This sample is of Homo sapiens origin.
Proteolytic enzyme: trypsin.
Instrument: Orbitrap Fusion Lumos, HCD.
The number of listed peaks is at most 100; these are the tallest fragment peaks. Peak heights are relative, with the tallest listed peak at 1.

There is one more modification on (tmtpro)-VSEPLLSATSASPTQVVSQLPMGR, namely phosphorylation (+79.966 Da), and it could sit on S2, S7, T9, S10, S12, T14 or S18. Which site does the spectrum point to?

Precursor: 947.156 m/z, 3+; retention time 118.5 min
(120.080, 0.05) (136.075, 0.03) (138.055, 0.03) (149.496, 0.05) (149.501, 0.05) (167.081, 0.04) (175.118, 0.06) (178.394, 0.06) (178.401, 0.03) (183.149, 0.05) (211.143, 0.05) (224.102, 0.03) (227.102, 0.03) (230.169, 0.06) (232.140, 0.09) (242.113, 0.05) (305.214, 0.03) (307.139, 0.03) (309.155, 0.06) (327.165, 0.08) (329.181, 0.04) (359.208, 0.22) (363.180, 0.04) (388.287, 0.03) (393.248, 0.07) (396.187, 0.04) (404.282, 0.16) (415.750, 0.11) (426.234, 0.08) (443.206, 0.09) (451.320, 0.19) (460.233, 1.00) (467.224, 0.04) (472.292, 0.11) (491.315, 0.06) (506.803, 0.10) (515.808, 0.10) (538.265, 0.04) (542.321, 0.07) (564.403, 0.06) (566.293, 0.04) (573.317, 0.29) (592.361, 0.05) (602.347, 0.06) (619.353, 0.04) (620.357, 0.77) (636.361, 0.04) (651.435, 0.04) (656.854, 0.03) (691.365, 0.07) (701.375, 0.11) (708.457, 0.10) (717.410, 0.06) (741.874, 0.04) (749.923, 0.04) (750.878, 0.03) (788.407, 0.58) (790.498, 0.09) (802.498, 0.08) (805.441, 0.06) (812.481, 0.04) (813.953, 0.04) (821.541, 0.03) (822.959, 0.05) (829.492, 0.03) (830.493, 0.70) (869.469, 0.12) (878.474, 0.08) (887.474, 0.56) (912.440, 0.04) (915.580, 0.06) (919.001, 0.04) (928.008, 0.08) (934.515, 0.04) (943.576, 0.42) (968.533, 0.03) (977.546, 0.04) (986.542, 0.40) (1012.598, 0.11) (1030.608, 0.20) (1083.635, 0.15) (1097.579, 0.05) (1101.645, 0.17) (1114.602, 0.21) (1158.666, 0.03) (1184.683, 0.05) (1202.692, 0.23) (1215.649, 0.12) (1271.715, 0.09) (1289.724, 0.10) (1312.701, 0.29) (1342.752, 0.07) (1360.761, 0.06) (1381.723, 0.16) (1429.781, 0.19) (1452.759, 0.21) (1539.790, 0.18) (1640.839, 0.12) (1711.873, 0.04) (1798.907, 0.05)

Agreement with b10 at 1289.724 and b11 at 1360.761 is found for S12 but not for S10. Judged by y12^2 at 656.854, y11 at 1215.649 and y12 at 1312.701, the fit is to S12 and not to T14. The ions b9 at 1202.692, b10 at 1289.724 and b11 at 1360.761 fit S12 and not T9. The modification is located at S12, i.e. (tmtpro)-VSEPLLSATSAS(ph)PTQVVSQLPMGR.

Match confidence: 99%
Peak identities: y4 = 460.233, b3 = 620.357, b5 = 830.493, y7 = 788.407, y8 = 887.474, b6 = 943.576, y9 = 986.542, y5 = 573.317, y12 = 1312.701, b9 = 1202.692, y14-H3PO4 = 1452.759, y10 = 1114.602, b7 = 1030.608, b12-H3PO4 = 1429.781, y15-H3PO4 = 1539.790, b8 = 1101.645, b1 = 404.282, y13-H3PO4 = 1381.723, b8-H2O = 1083.635, y11 = 1215.649, y16-H3PO4 = 1640.839, y8-H2O = 869.469, y6 = 701.375, b7-H2O = 1012.598, b10 = 1289.724, y2 = 232.140, y4-NH3 = 443.206, b10-H2O = 1271.715, a5 = 802.498, internal PTQV = 426.234, internal PTQ = 327.165, y13-H3PO4^2 = 691.365, b11-H2O = 1342.752, b11 = 1360.761, b4 = 717.410, y1 = 175.118, b2 = 491.315, b3-H2O = 602.347, internal PTQ-H2O = 309.155, a6 = 915.580, b9-H2O = 1184.683, a3 = 592.361, y18-H3PO4 = 1798.907, y10-NH3 = 1097.579, internal PL = 211.143, internal PL-CO = 183.149, b5-H2O = 812.481, y17-H3PO4 = 1711.873, y3 = 363.180, internal TQV = 329.181, whole tag = 305.214, internal EP = 227.102, y9-H2O = 968.533, y12^2 = 656.854